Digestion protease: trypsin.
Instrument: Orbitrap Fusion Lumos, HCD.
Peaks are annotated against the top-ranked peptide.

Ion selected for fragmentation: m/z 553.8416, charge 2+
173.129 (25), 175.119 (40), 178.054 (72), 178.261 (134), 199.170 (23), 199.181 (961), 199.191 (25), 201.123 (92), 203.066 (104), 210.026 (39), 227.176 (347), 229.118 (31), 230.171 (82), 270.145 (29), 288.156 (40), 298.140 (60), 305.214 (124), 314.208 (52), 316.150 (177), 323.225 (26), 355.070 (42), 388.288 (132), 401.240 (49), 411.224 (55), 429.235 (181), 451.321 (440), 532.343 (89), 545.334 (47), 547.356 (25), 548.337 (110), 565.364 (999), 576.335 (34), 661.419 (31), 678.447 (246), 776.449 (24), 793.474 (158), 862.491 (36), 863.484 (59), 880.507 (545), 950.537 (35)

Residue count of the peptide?
The peptide has 7 residues.

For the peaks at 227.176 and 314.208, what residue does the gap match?
The gap comes to 87.032. The residue that fits is serine (S), residue mass 87.032.

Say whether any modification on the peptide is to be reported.
Yes, it has a TMTpro tag on K7.

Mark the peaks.
451.321: y1, 565.364: y2, 678.447: y3, 793.474: y4, 880.507: y5, 227.176: b2, 314.208: b3, 429.235: b4, 547.356: y2-H2O, 548.337: y2-NH3, 661.419: y3-NH3, 776.449: y4-NH3, 862.491: y5-H2O, 863.484: y5-NH3, 411.224: b4-H2O, 199.181: a2, 401.240: a4, 173.129: internal IS-CO, 201.123: internal IS, 203.066: internal SD, 229.118: internal DI, 298.140: internal ISD-H2O, 316.150: internal ISD, 305.214: whole tag

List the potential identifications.
LISDINK[+304.2071] (confidence 98%)

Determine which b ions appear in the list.
b2, b3 and b4.